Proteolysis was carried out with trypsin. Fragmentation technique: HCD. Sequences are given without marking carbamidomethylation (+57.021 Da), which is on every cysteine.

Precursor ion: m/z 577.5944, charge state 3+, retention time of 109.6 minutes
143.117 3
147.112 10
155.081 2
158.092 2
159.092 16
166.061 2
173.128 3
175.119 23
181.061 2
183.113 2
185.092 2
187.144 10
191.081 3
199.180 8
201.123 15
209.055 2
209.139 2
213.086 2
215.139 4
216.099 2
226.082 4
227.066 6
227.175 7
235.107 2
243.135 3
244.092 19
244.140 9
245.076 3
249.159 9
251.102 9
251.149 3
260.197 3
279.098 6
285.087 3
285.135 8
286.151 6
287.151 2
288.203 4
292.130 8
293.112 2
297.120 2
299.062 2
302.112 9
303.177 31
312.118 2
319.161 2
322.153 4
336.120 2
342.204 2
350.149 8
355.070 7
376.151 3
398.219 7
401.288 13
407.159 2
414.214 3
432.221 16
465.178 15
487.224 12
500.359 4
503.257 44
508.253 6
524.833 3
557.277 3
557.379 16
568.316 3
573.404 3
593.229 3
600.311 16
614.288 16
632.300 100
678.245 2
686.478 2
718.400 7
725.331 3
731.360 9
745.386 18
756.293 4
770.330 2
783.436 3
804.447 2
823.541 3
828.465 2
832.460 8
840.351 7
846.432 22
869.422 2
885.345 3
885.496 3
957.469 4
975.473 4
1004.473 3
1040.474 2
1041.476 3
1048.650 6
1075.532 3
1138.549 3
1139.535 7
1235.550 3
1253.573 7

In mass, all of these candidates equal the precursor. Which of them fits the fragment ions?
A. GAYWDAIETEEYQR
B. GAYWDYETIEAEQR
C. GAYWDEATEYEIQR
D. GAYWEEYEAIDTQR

Which one? B, GAYWDYETIEAEQR.

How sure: near certain
Identified fragments: 175.119 [y1], 303.177 [y2], 432.221 [y3], 503.257 [y4], 632.300 [y5], 745.386 [y6], 846.432 [y7], 975.473 [y8], 1138.549 [y9], 1253.573 [y10], 292.130 [b3], 593.229 [b5], 756.293 [b6], 885.345 [b7], 158.092 [y1-NH3], 286.151 [y2-NH3], 414.214 [y3-H2O], 614.288 [y5-H2O], 957.469 [y8-H2O], 1235.550 [y10-H2O], 187.144 [int TI-CO], 215.139 [int TI], 235.107 [int AY], 243.135 [int IE], 251.102 [int DY-CO], 279.098 [int DY], 293.112 [int YE], 302.112 [int WD], 322.153 [int YW-CO], 350.149 [int YW], 465.178 [int YWD], 159.092 [immonium W]